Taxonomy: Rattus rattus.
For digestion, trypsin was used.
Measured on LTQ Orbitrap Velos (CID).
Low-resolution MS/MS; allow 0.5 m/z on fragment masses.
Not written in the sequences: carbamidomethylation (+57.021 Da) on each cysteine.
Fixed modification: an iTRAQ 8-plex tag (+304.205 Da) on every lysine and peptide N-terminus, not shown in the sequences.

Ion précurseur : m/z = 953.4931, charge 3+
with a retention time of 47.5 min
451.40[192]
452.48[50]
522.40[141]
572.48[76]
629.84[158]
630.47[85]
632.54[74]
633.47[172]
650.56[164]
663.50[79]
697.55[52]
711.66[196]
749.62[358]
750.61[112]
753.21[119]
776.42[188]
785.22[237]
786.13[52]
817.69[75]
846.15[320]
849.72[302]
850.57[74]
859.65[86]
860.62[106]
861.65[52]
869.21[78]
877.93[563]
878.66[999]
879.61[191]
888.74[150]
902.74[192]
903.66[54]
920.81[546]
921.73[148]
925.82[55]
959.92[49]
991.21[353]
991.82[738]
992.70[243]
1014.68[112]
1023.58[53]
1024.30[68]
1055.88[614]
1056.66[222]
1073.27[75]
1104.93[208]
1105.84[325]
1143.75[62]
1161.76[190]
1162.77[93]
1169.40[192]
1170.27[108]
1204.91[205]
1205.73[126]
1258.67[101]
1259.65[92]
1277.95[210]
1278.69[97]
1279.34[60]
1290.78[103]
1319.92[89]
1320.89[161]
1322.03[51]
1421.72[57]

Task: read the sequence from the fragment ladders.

The precursor ion (m/z 953.4931, charge 3+) has a neutral mass of 2857.457 Da.

Take water plus a proton (19.018) as the start and read the y series from the C-terminus:
y1 451.40: +432.38 = K(+304.21)
y2 522.40: +71.00 = A
y3 650.56: +128.16 = Q
y4 749.62: +99.06 = V
y5 878.66: +129.04 = E
y7 1104.93: +226.27 = possibly E + P, or L/I + L/I (order not shown)
y8 1161.76: +56.83 = G
y9 1290.78: +129.02 = E
Delta (MH+ - last y): 1567.68 = unidentified residues

b ladder, read from the N-terminal end, beginning with a proton (1.007):
b? 663.50: +662.49 = unidentified residues
b? 1014.68: +351.18 = unidentified residues
b? 1143.75: +129.07 = E
b? 1258.67: +114.92 = D
b? 1421.72: +163.05 = Y

b 1421.72 plus y 1290.78 differs from the neutral mass plus two protons by 146.97 = tentatively F, or M(+15.99)

Sequence with mass gaps: (662.49 Da)(351.18 Da)EDY(146.97 Da)EG(226.27 Da)EVQAK.

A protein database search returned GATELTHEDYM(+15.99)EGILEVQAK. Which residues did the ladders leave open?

Gap 662.49 -> (+304.21)-GATE (662.354)
Gap 351.18 -> LTH (351.191)
Gap 146.97 -> M(+15.99) (147.035)
Gap 226.27 -> IL (226.168)
Whole peptide: calculated 2857.463 Da, measured 2857.457.

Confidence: firm
Annotation:
- y1, 451.40
- y1 iso1, 452.48
- y2, 522.40
- b9^2+, 629.84
- y3-H2O, 632.54
- y3-NH3, 633.47
- y3, 650.56
- b4, 663.50
- b10^2+, 711.66
- y4, 749.62
- y4 iso1, 750.61
- b11^2+, 785.22
- b12^2+, 849.72
- b6-H2O, 859.65
- y5-H2O or b6-NH3, 860.62
- b13-H2O^2+, 869.21
- b13^2+, 877.93
- y5, 878.66
- y5 iso1, 879.61
- b15^2+, 991.21
- y6 or y14^2+, 991.82
- b7, 1014.68
- b16^2+, 1055.88
- y7, 1104.93
- b8, 1143.75
- y8, 1161.76
- y8 iso1, 1162.77
- b18^2+, 1169.40
- b19^2+ or y18-H2O^2+, 1204.91
- b9, 1258.67
- b9 iso1, 1259.65
- y9, 1290.78
- b10, 1421.72